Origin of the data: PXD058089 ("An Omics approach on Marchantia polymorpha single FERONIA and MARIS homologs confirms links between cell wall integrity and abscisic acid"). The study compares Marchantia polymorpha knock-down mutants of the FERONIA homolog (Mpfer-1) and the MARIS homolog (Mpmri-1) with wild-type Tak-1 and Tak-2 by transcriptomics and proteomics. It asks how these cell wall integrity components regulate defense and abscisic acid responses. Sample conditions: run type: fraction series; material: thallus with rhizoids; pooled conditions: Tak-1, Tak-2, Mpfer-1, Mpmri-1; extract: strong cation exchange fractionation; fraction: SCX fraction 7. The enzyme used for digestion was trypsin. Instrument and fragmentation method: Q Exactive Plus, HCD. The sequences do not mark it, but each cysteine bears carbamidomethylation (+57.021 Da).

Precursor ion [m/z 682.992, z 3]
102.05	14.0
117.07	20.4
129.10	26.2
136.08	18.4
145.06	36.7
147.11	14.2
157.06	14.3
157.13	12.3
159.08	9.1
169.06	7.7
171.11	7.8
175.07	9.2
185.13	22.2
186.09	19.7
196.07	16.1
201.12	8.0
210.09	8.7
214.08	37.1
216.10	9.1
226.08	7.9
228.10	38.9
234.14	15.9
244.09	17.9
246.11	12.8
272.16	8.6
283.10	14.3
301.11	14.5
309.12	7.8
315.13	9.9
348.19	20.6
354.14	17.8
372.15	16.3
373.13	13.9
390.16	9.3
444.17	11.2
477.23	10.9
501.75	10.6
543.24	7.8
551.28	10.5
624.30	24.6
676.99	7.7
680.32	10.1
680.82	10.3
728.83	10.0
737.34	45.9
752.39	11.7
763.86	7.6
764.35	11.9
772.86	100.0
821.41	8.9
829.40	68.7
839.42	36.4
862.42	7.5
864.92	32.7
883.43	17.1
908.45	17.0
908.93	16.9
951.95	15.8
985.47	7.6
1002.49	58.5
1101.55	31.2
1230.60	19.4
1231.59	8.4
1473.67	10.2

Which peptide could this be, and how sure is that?
  GSSSALANEEVYSKFENSK - 99%

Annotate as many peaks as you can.
102.05 -> imm. E, 117.07 -> a2, 129.10 -> y1-H2O, 136.08 -> imm. Y, 145.06 -> b2, 147.11 -> y1, 157.06 -> internal SS-H2O, 157.13 -> internal AL-CO, 159.08 -> internal SA, 175.07 -> internal SS, 185.13 -> internal AL, 186.09 -> internal AN, 214.08 -> b3-H2O, 216.10 -> internal NE-CO, 226.08 -> internal NE-H2O, 228.10 -> internal SSA-H2O, 234.14 -> y2, 244.09 -> internal NE, 246.11 -> internal SSA, 272.16 -> internal SAL, 301.11 -> b4-H2O, 315.13 -> internal ANE, 348.19 -> y3, 372.15 -> b5-H2O, 373.13 -> internal NEE, 390.16 -> b5, 444.17 -> internal ANEE, 477.23 -> y4, 501.75 -> y8++, 551.28 -> y9++, 624.30 -> y5, 676.99 -> parent-H2O+++, 680.32 -> y11++, 680.82 -> y11++ isotope, 728.83 -> y12-NH3++, 737.34 -> y12++, 752.39 -> y6, 763.86 -> y13-H2O++, 764.35 -> y13-NH3++, 772.86 -> y13++, 829.40 -> y14++, 839.42 -> y7, 864.92 -> y15++, 908.45 -> y16++, 951.95 -> y17++, 985.47 -> y8-NH3, 1002.49 -> y8, 1101.55 -> y9, 1230.60 -> y10